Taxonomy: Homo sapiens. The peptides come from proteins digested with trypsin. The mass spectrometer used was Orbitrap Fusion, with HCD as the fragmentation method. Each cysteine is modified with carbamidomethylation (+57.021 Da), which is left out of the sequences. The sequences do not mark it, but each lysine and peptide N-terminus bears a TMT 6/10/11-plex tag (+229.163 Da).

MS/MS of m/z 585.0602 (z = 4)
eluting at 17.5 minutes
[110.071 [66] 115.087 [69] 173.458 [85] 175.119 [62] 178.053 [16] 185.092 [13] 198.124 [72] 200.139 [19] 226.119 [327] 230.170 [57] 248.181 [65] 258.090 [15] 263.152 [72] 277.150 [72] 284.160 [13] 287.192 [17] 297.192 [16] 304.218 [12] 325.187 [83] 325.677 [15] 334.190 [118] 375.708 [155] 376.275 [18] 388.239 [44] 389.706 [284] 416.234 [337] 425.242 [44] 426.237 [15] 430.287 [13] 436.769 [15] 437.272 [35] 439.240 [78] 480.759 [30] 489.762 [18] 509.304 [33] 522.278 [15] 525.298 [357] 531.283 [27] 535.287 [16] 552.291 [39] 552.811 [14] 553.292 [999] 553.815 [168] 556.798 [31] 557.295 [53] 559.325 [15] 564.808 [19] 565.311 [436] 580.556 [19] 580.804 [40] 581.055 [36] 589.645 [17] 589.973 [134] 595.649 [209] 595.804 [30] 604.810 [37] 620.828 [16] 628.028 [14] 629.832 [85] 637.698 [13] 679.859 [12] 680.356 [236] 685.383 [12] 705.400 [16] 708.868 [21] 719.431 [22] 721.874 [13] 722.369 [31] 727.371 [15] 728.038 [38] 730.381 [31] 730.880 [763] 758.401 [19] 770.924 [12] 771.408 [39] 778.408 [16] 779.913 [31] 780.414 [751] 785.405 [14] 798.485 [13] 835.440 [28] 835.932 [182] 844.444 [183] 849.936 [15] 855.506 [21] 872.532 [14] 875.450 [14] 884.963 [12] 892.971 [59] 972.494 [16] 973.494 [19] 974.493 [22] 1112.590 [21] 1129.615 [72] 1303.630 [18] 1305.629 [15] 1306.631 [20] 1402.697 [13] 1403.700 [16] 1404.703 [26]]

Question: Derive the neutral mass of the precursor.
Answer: (m/z − 1.00728) × 4 = 2336.212 Da.

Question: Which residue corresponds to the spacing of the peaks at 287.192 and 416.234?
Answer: Delta = 129.042; match: glutamate (E) (residue mass 129.043).

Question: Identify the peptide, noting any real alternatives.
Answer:
#1 GEHPQVTTEPCGPWKR, probability 99%

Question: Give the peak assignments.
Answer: 175.119: y1, 872.532: y5, 436.769: y5^2+, 1129.615: y7, 565.311: y7^2+, 629.832: y8^2+, 680.356: y9^2+, 730.880: y10^2+, 780.414: y11^2+, 844.444: y12^2+, 892.971: y13^2+, 595.649: y13^3+, 287.192: b1, 416.234: b2, 553.292: b3, 277.150: b3^2+, 325.677: b4^2+, 778.408: b5, 389.706: b5^2+, 439.240: b6^2+, 489.762: b7^2+, 604.810: b9^2+, 798.485: y4-NH3, 855.506: y5-NH3, 1112.590: y7-NH3, 556.798: y7-NH3^2+, 620.828: y8-H2O^2+, 721.874: y10-H2O^2+, 722.369: y10-NH3^2+, 771.408: y11-H2O^2+, 835.440: y12-H2O^2+, 835.932: y12-NH3^2+, 535.287: b3-H2O, 480.759: b7-H2O^2+, 531.283: b8-H2O^2+, 595.804: b9-H2O^2+, 388.239: a2, 525.298: a3, 580.556: p-H2O^4+, 580.804: p-NH3^4+, 198.124: int PQ-CO, 226.119: int PQ, 258.090: int PC, 325.187: int PQV, 426.237: int PQVT, 110.071: immonium H, 230.170: tag ion, 581.055: p-NH3^4+ 13C

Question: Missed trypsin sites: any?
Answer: Yes, 1: after K15.

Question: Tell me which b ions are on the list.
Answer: b1, b2, b3, b4, b5, b6, b7 and b9.

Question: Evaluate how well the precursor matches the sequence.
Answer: Computed m/z 585.0598, giving +0.7 ppm error.